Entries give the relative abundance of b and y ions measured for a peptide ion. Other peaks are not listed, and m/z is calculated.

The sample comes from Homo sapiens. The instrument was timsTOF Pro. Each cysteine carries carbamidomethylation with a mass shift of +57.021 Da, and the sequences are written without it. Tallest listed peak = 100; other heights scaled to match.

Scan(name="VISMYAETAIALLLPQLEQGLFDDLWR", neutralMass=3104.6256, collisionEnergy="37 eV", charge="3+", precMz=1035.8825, peaks=[(361.198, 59, "y2"), (431.232, 65, "b4"), (474.282, 46, "y3"), (575.288, 68, "y9^2"), (704.336, 35, "y5"), (794.375, 32, "b7"), (808.907, 100, "y13^2"), (851.405, 60, "y6"), (865.449, 88, "y14^2"), (964.489, 59, "y7"), (966.460, 42, "b9"), (978.533, 52, "y16^2"), (1021.510, 67, "y8"), (1070.594, 49, "y18^2"), (1079.544, 43, "b10"), (1149.569, 37, "y9"), (1150.581, 45, "b11"), (1263.665, 35, "b12"), (1278.611, 37, "y10"), (1519.754, 12, "y12"), (1616.807, 17, "y13")])

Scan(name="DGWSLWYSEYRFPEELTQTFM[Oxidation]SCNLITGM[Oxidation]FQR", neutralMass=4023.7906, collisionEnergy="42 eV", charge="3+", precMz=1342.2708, peaks=[(745.330, 48, "b6"), (755.350, 26, "y6"), (908.394, 38, "b7"), (981.519, 59, "y8"), (995.426, 30, "b8"), (1095.562, 31, "y9"), (1144.518, 81, "b18^2"), (1218.056, 57, "y20^2"), (1342.624, 100, "y11"), (1443.633, 91, "b11")])

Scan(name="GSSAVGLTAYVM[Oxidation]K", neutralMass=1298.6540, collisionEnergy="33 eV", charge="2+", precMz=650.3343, peaks=[(232.093, 90, "b3"), (294.148, 43, "y2"), (303.130, 100, "b4"), (393.217, 46, "y3"), (402.198, 20, "b5"), (556.280, 5, "y4"), (627.317, 22, "y5"), (728.365, 24, "y6"), (841.449, 51, "y7"), (898.470, 34, "y8"), (997.539, 47, "y9")])

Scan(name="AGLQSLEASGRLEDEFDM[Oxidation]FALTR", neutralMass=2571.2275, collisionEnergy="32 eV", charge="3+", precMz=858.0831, peaks=[(276.167, 17, "y2"), (370.208, 44, "b4"), (457.241, 17, "b5"), (460.288, 50, "y4"), (508.747, 42, "y8^2"), (607.356, 100, "y5"), (656.846, 67, "b13^2"), (699.367, 30, "b7"), (852.415, 39, "b16^2"), (857.436, 34, "b9"), (858.406, 51, "y14^2"), (869.419, 27, "y7"), (901.923, 31, "y15^2"), (914.458, 24, "b10"), (1001.962, 30, "y17^2"), (1016.487, 11, "y8"), (1058.504, 23, "y18^2"), (1070.559, 24, "b11"), (1102.020, 10, "y19^2"), (1166.050, 42, "y20^2"), (1260.557, 6, "y10")])

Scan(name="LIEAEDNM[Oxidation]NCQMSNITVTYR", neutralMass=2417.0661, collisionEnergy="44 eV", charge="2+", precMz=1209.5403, peaks=[(227.175, 54, "b2"), (338.182, 94, "y2"), (439.230, 34, "y3"), (538.298, 100, "y4"), (639.346, 52, "y5"), (671.325, 68, "b6"), (752.430, 28, "y6"), (785.368, 39, "b7"), (953.505, 85, "y8"), (1084.546, 82, "y9"), (1212.604, 45, "y10"), (1465.576, 26, "b12")])

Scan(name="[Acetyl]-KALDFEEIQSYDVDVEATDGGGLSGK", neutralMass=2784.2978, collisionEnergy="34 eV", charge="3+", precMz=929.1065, peaks=[(242.150, 66, "b2"), (470.261, 93, "b4"), (835.381, 43, "y17^2"), (1106.002, 100, "b19^2"), (1158.529, 70, "y22^2"), (1272.585, 49, "y24^2")])